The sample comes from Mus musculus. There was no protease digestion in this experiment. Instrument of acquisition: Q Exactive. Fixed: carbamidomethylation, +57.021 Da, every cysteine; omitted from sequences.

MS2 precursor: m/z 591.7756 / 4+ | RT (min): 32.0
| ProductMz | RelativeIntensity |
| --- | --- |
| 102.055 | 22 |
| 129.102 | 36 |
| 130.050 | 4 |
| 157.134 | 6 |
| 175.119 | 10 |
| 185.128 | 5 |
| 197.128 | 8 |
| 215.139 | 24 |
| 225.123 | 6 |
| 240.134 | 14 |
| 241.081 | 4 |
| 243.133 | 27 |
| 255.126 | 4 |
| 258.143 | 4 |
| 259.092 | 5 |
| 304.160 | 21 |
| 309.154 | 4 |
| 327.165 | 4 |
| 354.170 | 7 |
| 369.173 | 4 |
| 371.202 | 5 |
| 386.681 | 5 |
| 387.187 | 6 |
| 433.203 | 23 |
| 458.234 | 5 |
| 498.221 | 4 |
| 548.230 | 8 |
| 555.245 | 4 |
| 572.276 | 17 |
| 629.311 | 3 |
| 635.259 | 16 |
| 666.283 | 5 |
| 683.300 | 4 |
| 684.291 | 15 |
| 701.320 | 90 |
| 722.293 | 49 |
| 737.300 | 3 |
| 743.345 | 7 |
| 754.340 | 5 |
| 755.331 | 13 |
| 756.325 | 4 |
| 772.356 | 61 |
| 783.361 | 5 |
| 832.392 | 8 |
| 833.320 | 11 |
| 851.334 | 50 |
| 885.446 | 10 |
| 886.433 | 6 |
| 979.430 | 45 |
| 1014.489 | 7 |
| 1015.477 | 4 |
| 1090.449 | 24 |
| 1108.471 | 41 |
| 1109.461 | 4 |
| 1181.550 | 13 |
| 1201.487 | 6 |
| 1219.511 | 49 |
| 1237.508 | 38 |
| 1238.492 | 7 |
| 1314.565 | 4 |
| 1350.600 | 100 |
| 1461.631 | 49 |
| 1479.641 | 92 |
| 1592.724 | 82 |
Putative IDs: {"KGGQSNEALELEEKESSDEER": 0.99}
Modified residues: none
Molecular formula: C94H154N28O43
Calculated monoisotopic mass: 2363.0725 Da
Matched intensity: 86%
Bond coverage: 17 of 20
From protein: Small integral membrane protein 24 (Smim24, Q0VG18)
Location: 94-114
Observed mass: 2363.073 Da
Annotated peaks: 102.06 (immonium E), 157.13 (internal-AL-28), 175.12 (y1), 185.13 (internal-AL), 215.14 (internal-LE-28), 225.12 (internal-LE-18), 240.13 (internal-EK-18), 241.08 (internal-EE-18), 243.13 (internal-LE), 258.14 (internal-EK), 259.09 (internal-EE), 304.16 (y2), 369.17 (internal-EEK-18), 371.20 (b4), 386.68 (b8^2), 387.19 (internal-EEK), 433.20 (y3), 458.23 (b5), 548.23 (y4), 555.25 (b6-17), 572.28 (b6), 635.26 (y5), 684.29 (b7-17), 701.32 (b7), 722.29 (y6), 754.34 (b8-18), 755.33 (b8-17), 772.36 (b8), 833.32 (y7-18), 851.33 (y7), 885.45 (b9), 979.43 (y8), 1014.49 (b10), 1108.47 (y9), 1219.51 (y10-18), 1237.51 (y10), 1350.60 (y11), 1461.63 (y12-18), 1479.64 (y12), 1592.72 (y13)